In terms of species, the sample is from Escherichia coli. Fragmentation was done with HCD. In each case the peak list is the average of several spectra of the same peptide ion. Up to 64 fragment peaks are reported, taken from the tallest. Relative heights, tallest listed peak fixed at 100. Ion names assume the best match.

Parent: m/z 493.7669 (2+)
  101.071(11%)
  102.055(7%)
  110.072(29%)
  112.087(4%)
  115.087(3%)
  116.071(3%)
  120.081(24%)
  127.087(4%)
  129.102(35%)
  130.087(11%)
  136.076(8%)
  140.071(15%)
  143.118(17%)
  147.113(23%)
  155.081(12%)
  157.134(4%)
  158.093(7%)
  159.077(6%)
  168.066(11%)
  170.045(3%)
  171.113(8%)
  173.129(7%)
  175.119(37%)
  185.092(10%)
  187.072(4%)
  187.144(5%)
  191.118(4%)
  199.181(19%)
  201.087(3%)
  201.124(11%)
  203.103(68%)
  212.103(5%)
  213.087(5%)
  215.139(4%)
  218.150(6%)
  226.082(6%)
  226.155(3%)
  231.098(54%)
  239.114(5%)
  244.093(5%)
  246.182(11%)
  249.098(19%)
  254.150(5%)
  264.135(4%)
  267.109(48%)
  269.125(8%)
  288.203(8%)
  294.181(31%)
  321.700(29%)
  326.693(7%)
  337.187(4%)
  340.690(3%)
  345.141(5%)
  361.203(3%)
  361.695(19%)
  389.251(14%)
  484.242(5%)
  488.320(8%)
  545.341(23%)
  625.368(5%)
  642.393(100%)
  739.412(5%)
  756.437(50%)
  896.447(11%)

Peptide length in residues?
Its length is 9 residues.

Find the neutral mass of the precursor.
Using (m/z − 1.00728) × 2, the mass is 985.519 Da.

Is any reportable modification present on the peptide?
No modification to report.

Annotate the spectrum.
y1 +R at 175.12; y2 +L at 288.20; y3 +T at 389.25; y4 +V at 488.32; y5 +G at 545.34; y6 +P at 642.39; y6^2 at 321.70; y7 +N at 756.44; b2 +TE at 231.10; b3 +N at 345.14; y1-NH3 at 158.09; y6-NH3 at 625.37; y7-NH3 at 739.41; b2-H2O at 213.09; a2 at 203.10; internal PG-CO at 127.09; internal PG at 155.08; internal VT-CO at 173.13; internal TL-CO at 187.14; internal VT at 201.12; internal NP at 212.10; internal TL at 215.14; internal EN-H2O at 226.08; internal EN at 244.09; internal PGV at 254.15; internal NPG at 269.13; Imm-E at 102.06; Imm-R-NH3 at 112.09

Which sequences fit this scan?
1. TENPGVTLR	secure, 99%

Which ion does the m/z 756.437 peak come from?
The peak at m/z 756.437 belongs to y7, i.e. the last 7 residues (NPGVTLR), charge 1+.

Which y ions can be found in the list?
y1, y2, y3, y4, y5, y6 and y7.

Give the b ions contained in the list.
b2 and b3.